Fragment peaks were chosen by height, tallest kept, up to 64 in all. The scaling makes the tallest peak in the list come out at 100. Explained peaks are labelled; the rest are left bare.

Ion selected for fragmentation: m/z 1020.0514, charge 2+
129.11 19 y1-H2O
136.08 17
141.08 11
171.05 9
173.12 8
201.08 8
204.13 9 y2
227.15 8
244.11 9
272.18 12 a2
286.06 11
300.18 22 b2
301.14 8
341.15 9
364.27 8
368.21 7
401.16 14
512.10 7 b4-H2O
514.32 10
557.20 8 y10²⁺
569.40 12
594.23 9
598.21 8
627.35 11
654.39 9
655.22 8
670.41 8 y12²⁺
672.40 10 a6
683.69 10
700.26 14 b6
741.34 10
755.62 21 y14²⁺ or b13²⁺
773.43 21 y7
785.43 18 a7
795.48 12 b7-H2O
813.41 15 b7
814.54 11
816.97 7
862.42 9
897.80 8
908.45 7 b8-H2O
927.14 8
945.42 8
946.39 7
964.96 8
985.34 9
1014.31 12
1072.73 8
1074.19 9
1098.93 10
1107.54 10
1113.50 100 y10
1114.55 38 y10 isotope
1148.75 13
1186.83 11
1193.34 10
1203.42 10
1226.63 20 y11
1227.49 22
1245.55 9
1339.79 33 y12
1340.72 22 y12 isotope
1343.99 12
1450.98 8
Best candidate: LWDDGIILPQDSRNVIGK, probable
Mods: none
Elemental formula: C91H147N25O28
Calculated monoisotopic mass: 2038.0847 Da
Mass error: +1.7 ppm
Matched intensity: 49%
Backbone bonds with an ion: 6 of 17
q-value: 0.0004
Precursor neutral mass: 2038.088 Da
Order not fixed by the main ion series: L1-W2, D3-I6, P9-D11, S12-I16, G17-K18

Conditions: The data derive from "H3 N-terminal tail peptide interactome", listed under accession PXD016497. Organism: Xenopus laevis. Sample conditions: material: egg extract; extract: biotinylated H3.3 N-terminal tail peptide pull-down, streptavidin beads. Cleavage enzyme: trypsin. Peptides were fragmented with HCD and the spectra were recorded on Orbitrap Fusion. Fragments were measured at unit resolution, so match them within 0.5 m/z.